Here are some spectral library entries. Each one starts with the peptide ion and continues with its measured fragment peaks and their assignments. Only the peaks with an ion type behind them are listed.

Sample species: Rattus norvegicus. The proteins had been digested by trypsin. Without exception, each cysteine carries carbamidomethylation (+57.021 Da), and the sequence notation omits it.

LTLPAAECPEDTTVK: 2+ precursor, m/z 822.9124
#1 129.103:243 y1-H2O
#2 130.087:222 y1-NH3
#3 133.043:135 Imm-C(cam)
#4 141.102:679 internal-PA-CO
#5 147.113:289 y1
#6 169.097:855 internal-PA
#7 183.149:144 internal-LP-CO
#8 187.144:321 a2
#9 197.129:784 b2-H2O
#10 201.087:120 internal-AE
#11 211.144:101 internal-LP
#12 215.139:368 b2
#13 227.102:174 internal-PE
#14 240.134:602 internal-PAA
#15 246.181:135 y2
#16 262.085:115 internal-EC-CO
#17 290.081:67 internal-EC
#18 310.213:340 b3-H2O
#19 342.130:316 internal-PED
#20 347.229:67 y3
#21 361.118:122 internal-AEC
#22 369.177:315 internal-PAAE
#23 448.276:287 y4
#24 502.159:122 internal-CPED
#25 529.208:265 internal-PAAEC
#26 563.304:162 y5
#27 643.293:102 internal-PEDTTV
#28 659.305:375 y12++
#29 789.399:999 y7
#30 949.431:491 y8
#31 1078.471:301 y9
#32 1149.509:448 y10
#33 1220.544:326 y11
#34 1317.600:511 y12
Confidence: firm, 99%